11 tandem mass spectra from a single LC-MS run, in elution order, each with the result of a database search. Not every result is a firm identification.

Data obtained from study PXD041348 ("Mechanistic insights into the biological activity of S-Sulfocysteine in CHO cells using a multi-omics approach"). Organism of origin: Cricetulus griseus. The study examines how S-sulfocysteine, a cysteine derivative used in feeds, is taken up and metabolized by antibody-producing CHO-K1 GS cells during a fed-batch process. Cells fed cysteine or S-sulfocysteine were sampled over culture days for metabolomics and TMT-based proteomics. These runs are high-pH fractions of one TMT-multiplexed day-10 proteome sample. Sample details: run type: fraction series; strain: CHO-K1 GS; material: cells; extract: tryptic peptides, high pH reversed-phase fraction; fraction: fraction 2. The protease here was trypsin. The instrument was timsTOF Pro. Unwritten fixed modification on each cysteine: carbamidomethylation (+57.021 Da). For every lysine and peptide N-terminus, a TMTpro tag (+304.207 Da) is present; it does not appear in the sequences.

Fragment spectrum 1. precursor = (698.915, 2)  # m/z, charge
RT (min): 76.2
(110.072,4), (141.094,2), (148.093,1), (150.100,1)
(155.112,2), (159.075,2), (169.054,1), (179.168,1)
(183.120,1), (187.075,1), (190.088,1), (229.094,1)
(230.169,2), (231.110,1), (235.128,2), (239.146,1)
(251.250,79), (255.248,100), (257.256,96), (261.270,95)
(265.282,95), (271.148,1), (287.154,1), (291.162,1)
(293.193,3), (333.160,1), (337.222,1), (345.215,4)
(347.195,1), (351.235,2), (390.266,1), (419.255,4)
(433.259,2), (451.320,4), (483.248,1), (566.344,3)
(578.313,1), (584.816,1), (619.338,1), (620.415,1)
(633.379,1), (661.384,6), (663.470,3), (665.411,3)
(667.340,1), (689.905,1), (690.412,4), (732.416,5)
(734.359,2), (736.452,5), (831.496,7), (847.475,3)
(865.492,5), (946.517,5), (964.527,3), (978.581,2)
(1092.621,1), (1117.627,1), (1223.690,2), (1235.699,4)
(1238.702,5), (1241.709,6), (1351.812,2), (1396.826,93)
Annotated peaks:
mz,ion
1396.826,precursor
831.496,b5
661.384,b3
736.452,y4
946.517,b6
732.416,b4
865.492,y5
451.320,y1
419.255,b1
690.412,precursor-17^2
847.475,y5-18
566.344,y2
665.411,y3
978.581,y6
433.259,y5^2
633.379,a3
689.905,precursor-18^2
Proposed peptides:
1. NIEAVDK (prob. 90%)
Mods: only the fixed ones | Elemental formula: C49[13C]14H107N11[15N]4O19 | Calculated monoisotopic mass: 1395.8219 Da | Intensity explained: 22% | Protein: Zinc finger protein 638 isoform X7 (Znf638, A0A9J7H4C5) | Residues: 595-601 | Measured neutral mass: 1395.815 Da

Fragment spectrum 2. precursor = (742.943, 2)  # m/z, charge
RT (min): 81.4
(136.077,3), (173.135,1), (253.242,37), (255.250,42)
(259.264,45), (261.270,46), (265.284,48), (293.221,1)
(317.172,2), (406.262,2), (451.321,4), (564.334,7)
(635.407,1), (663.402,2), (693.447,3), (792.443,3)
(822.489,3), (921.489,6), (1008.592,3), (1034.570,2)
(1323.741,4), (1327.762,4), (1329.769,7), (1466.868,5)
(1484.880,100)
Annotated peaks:
mz,ion
1484.880,precursor
564.334,b3
921.489,b6
451.321,y1
822.489,y4
693.447,y3
792.443,b5
1008.592,y6
663.402,b4
1034.570,b7
406.262,b1
635.407,a4
Proposed peptides:
1. TASVEEIK (prob. 90%)
Mods: only the fixed ones | Elemental formula: C53[13C]14H115N11[15N]4O21 | Calculated monoisotopic mass: 1483.8743 Da | Intensity explained: 36% | Protein: Phospholipase A-2-activating protein (Plaa, G3HH63) | Residues: 304-311 | Measured neutral mass: 1483.871 Da

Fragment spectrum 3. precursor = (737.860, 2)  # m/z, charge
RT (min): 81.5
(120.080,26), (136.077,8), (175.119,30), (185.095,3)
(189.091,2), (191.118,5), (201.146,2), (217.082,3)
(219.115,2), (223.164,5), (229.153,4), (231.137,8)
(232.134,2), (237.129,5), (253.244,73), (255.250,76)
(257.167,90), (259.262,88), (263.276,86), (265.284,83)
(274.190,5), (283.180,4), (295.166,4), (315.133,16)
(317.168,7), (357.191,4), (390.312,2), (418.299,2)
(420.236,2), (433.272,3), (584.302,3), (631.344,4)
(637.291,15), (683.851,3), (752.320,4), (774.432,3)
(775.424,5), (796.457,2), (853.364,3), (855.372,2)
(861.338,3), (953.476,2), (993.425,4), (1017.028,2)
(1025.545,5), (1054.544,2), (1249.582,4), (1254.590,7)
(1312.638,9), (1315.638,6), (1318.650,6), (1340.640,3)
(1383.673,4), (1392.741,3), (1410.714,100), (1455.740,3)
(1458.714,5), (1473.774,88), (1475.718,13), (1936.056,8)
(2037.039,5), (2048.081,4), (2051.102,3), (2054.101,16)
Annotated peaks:
mz,ion
175.119,y1
120.080,F immonium
637.291,y5
752.320,y6
993.425,y9-64
853.364,y7
774.432,b5-64
418.299,b1
Proposed peptides:
1. LGM[Oxidation]TDAFEDR (prob. 90%)
Mods: oxidation on M3 | Elemental formula: C56[13C]7H100N14[15N]2O22S | Calculated monoisotopic mass: 1473.7094 Da | Intensity explained: 9% | Measured neutral mass: 1473.705 Da

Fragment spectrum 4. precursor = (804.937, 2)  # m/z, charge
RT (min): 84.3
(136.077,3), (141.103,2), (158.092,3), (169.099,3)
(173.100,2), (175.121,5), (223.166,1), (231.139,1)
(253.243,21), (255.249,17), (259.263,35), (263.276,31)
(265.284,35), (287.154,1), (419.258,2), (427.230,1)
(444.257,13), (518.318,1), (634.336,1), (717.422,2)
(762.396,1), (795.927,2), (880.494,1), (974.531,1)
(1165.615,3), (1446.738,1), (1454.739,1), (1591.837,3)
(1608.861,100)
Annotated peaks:
mz,ion
1608.861,precursor
444.257,y4
175.121,y1
136.077,Y immonium
1165.615,b8
158.092,y1-17
419.258,b1
795.927,precursor-18^2
717.422,b4
880.494,b5
518.318,b2
427.230,y4-17
Proposed peptides:
1. NVAQYGLDPATR (prob. 90%)
Mods: only the fixed ones | Elemental formula: C64[13C]7H114N18[15N]2O22 | Calculated monoisotopic mass: 1607.8592 Da | Intensity explained: 46% | Protein: [F-actin]-monooxygenase MICAL1 (Mical1, A0A9J7JDS3) | Residues: 454-465 | Measured neutral mass: 1607.859 Da

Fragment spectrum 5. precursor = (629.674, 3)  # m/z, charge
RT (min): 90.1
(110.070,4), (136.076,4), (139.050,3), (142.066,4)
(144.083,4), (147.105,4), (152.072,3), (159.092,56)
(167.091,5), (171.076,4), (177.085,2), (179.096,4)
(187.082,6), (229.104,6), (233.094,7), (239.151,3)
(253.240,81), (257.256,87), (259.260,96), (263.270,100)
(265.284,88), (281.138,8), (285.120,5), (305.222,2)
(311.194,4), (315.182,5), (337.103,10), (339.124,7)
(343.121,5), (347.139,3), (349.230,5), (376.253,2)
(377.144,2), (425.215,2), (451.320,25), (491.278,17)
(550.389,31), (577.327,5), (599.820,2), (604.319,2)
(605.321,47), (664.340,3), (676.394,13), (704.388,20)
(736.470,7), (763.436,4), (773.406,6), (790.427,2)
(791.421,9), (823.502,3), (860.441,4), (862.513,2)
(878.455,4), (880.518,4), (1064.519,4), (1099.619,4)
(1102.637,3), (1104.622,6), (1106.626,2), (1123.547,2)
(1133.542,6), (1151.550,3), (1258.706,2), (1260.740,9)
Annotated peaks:
mz,ion
159.092,W immonium
605.321,b3
550.389,y2
451.320,y1
704.388,b4
491.278,b2
676.394,a4
791.421,b5
736.470,y3
773.406,b5-18
1133.542,b9-18
577.327,a3
860.441,b6-18
880.518,y5
1064.519,b8
878.455,b6
823.502,y4
1151.550,b9
376.253,b1
862.513,y5-18
Proposed peptides:
1. ADNVSSEGSWVK (prob. 99%)
Mods: only the fixed ones | Elemental formula: C70[13C]14H133N17[15N]4O27 | Calculated monoisotopic mass: 1886.0031 Da | Intensity explained: 30% | Measured neutral mass: 1886.000 Da

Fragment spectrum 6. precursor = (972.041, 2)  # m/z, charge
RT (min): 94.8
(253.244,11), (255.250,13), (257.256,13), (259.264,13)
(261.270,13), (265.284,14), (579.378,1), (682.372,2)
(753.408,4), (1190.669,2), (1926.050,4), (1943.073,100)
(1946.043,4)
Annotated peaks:
mz,ion
1943.073,precursor
753.408,b4
682.372,b3
1190.669,y8
579.378,y2
Proposed peptides:
1. DYVAPTANLDQK (prob. 90%)
Mods: only the fixed ones | Elemental formula: C74[13C]14H141N17[15N]4O27 | Calculated monoisotopic mass: 1942.0657 Da | Intensity explained: 56% | Measured neutral mass: 1942.067 Da

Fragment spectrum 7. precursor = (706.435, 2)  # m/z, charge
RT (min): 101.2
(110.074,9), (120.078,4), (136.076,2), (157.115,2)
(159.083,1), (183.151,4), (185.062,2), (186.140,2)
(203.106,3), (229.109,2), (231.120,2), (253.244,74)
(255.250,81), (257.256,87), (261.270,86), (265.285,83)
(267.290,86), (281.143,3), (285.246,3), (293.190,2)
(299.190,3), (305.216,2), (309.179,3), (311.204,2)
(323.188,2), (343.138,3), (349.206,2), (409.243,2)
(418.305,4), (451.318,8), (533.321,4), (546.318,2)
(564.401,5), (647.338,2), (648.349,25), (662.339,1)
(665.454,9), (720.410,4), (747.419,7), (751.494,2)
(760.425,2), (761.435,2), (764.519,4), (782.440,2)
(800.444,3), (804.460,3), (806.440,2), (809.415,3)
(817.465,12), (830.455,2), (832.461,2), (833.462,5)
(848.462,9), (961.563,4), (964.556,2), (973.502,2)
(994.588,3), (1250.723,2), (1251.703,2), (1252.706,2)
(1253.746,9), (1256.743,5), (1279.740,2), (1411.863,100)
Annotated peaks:
mz,ion
1411.863,precursor
648.349,b3
665.454,y3
848.462,b5
451.318,y1
747.419,b4
564.401,y2
961.563,b6
764.519,y4
418.305,b1
533.321,b2
994.588,y6
305.216,cleaved tag
830.455,b5-18
Proposed peptides:
1. IDDVTIK (prob. 85%)
Mods: only the fixed ones | Elemental formula: C51[13C]14H112N10[15N]4O19 | Calculated monoisotopic mass: 1410.8579 Da | Intensity explained: 23% | Measured neutral mass: 1410.855 Da

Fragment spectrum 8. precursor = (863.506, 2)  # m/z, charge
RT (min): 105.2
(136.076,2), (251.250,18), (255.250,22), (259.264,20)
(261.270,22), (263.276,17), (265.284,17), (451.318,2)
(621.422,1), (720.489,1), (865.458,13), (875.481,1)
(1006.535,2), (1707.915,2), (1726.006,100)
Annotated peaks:
mz,ion
1726.006,precursor
451.318,y1
875.481,b5
621.422,y3
720.489,y4
Proposed peptides:
1. AIEEQMVAVK (prob. 90%)
Mods: only the fixed ones | Elemental formula: C64[13C]14H134N14[15N]4O22S | Calculated monoisotopic mass: 1724.9992 Da | Intensity explained: 44% | Protein: RNA cytidine acetyltransferase (Nat10, G3GYY4) | Residues: 913-922 | Measured neutral mass: 1724.997 Da

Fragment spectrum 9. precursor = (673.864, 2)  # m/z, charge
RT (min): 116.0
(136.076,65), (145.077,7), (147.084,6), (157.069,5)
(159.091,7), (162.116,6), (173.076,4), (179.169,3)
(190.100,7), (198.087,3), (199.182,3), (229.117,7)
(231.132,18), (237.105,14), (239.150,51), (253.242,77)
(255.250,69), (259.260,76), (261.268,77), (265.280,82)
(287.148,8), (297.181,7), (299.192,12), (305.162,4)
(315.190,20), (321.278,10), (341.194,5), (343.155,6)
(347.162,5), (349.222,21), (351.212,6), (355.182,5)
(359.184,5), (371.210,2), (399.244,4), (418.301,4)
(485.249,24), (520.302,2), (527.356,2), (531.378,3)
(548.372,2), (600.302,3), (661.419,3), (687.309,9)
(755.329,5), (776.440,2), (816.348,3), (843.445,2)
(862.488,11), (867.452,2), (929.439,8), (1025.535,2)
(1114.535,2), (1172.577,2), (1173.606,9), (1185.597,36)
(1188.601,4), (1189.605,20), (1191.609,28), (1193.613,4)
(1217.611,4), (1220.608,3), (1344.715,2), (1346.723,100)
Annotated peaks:
mz,ion
1346.723,precursor
136.076,Y immonium
485.249,y3
862.488,b5
687.309,y5
929.439,y7
305.162,y2-17
418.301,b1
531.378,b2
816.348,y6
1025.535,b6
Proposed peptides:
1. LLESDYFR (prob. 90%)
Mods: only the fixed ones | Elemental formula: C56[13C]7H96N12[15N]2O18 | Calculated monoisotopic mass: 1345.7203 Da | Intensity explained: 23% | Protein: ERO1-like protein alpha (Ero1a, A0A8C2LW91) | Residues: 68-75 | Measured neutral mass: 1345.713 Da

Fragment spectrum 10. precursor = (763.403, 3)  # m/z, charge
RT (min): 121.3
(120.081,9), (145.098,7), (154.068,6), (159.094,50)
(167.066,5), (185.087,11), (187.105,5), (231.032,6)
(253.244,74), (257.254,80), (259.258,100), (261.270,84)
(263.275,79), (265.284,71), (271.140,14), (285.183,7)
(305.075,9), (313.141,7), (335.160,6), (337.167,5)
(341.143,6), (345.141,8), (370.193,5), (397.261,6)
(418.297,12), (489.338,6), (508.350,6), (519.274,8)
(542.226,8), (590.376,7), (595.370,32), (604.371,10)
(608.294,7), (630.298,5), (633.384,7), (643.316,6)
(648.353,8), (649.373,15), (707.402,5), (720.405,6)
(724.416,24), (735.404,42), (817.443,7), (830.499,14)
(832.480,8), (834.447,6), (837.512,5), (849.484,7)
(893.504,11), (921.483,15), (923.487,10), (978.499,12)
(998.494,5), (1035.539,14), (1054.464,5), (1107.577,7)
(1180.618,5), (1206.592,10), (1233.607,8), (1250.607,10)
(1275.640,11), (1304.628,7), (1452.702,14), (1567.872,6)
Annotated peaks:
mz,ion
595.370,y3
724.416,y4
649.373,b3
418.297,b1
849.484,b5
1304.628,b9-18
1107.577,b7
508.350,y2
489.338,b2
837.512,y5
707.402,y4-17
Proposed peptides:
1. LACLSEETNEIESGK (prob. 90%)
Mods: only the fixed ones | Elemental formula: C84[13C]14H164N20[15N]4O35S | Calculated monoisotopic mass: 2287.1863 Da | Intensity explained: 12% | Measured neutral mass: 2287.187 Da

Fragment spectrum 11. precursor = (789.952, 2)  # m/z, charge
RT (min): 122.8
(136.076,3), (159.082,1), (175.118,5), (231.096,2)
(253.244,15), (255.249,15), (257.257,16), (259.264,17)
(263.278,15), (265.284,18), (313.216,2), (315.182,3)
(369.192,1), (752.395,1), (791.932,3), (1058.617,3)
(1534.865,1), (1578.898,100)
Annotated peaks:
mz,ion
1578.898,precursor
175.118,y1
1058.617,y10
Proposed peptides:
1. TDITESALGVLR (prob. 60%)
Measured neutral mass: 1577.889 Da